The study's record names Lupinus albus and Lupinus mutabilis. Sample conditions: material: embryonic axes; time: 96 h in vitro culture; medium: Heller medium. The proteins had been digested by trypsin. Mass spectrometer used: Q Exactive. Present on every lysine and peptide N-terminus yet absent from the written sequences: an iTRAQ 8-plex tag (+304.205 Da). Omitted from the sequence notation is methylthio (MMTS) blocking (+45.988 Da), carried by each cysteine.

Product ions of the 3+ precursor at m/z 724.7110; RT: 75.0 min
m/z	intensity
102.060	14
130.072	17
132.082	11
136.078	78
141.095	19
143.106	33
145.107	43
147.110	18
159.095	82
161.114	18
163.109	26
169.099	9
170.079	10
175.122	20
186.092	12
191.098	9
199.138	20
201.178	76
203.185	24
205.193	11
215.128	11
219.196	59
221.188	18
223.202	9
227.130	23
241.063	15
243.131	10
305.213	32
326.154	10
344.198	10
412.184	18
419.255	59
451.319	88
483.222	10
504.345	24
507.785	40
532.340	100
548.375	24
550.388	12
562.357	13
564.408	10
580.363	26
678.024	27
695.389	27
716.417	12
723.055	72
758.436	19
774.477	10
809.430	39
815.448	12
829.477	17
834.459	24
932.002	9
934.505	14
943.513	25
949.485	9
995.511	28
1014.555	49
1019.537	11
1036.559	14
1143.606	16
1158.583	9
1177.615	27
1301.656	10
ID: unknown
Measured neutral mass: 2171.111 Da